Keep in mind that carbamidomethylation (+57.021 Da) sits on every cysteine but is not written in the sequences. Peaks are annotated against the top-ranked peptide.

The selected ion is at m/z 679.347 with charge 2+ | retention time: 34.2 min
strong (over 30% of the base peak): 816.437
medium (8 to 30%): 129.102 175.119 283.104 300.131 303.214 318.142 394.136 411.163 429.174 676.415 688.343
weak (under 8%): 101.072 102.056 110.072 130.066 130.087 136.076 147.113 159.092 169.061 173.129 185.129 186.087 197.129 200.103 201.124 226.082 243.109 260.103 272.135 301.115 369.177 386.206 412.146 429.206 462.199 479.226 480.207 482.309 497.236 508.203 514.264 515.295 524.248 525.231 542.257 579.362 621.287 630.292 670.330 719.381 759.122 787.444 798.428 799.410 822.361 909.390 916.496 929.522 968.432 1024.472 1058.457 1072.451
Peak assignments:
147.113 y1
303.214 y2
515.295 y4
719.381 y6
816.437 y7
929.522 y8
301.115 b3
429.174 b4
542.257 b5
129.102 y1-H2O
130.087 y1-NH3
798.428 y7-H2O
799.410 y7-NH3
169.061 b2-H2O
283.104 b3-H2O
411.163 b4-H2O
412.146 b4-NH3
524.248 b5-H2O
525.231 b5-NH3
102.056 a1
514.264 a5
243.109 int. NQ
272.135 int. DR
300.131 int. GNQ
670.330 int. PGFPDR
101.072 Imm-Q
What it could be:
1. EGNQIPGFPDRK - almost certain, 99%
PTMs: none; Molecular formula: C59H92N18O19; Calculated monoisotopic mass: 1356.6786 Da; Share of listed intensity explained: 66%; Protein: Rab-like protein 3 (RABL3, Q5HYI8); Species: Homo sapiens; Precursor neutral mass: 1356.679 Da

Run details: Conditions of this sample: material: SDS-PAGE gel band of immunoprecipitate; treatment: immunoprecipitation with monoclonal antibody; extract: antibody pull-down, in-gel digest. Digestion was done with trypsin. Spectra were acquired by HCD fragmentation.